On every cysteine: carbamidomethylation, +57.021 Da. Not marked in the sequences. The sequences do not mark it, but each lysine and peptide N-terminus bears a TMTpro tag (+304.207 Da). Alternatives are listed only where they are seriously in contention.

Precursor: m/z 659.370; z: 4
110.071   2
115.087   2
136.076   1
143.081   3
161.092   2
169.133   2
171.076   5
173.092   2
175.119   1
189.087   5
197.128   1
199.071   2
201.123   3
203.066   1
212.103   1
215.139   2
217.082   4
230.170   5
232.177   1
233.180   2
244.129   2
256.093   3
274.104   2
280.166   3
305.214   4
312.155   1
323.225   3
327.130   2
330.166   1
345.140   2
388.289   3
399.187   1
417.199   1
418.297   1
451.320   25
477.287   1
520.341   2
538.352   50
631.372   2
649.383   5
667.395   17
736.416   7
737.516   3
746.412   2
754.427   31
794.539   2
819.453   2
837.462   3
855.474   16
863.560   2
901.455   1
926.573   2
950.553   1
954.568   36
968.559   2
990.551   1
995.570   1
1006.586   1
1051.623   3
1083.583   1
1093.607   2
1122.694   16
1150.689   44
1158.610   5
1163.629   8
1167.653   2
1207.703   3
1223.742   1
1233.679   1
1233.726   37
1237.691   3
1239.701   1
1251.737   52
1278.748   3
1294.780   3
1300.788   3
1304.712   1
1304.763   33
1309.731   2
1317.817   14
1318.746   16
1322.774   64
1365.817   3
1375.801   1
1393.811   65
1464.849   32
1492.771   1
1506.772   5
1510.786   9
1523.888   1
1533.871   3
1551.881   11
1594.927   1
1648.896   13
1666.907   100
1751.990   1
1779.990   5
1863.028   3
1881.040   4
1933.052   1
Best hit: KGCPVTAAASDLTSESK (very high, 99%)
PTMs: only the fixed ones
Molecular formula: C94[13C]21H195N23[15N]6O37S
Bond coverage: 16 of 16
Fragment annotation:
int(AA-CO)	115.09
int(AA)	143.08
int(TS-CO)	161.09
int(PV-CO)	169.13
int(TS-H2O)	171.08
int(TA)	173.09
int(TS)	189.09
int(PV)	197.13
int(SE-H2O)	199.07
int(VT)	201.12
int(SD)	203.07
int(LT)	215.14
int(SE)	217.08
int(TAA)	244.13
int(ASD-H2O)	256.09
int(ASD)	274.10
intact tag	305.21
int(DLT-H2O)	312.16
int(DLT)	330.17
int(AASD)	345.14
int(SDLT)	417.20
y1	451.32
y2-H2O	520.34
y2	538.35
y3-H2O	649.38
y3	667.40
y4-H2O	736.42
b1	737.52
y4	754.43
b2	794.54
y5-H2O	837.46
y5	855.47
a3	926.57
y6-H2O	950.55
b3	954.57
y6	968.56
b4	1051.62
y7	1083.58
a5	1122.69
b5	1150.69
a6	1223.74
b6-H2O	1233.73
b6	1251.74
a7	1294.78
b7-H2O	1304.76
b7	1322.77
a8	1365.82
b8-H2O	1375.80
b8	1393.81
b9	1464.85
a10	1523.89
b10-H2O	1533.87
b10	1551.88
b11-H2O	1648.90
b11	1666.91
a12	1751.99
b12	1779.99
b13-H2O	1863.03
b13	1881.04

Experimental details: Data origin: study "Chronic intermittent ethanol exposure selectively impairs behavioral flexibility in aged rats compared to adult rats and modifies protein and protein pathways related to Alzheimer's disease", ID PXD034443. This sample is of Rattus norvegicus origin. Sample details: material: hippocampus; time: young adult (8 weeks old at start); tmt mix: ethanol gavage and water gavage rats; fraction: 7. Proteins were cut into peptides with trypsin. Note that the instrument was Q Exactive HF.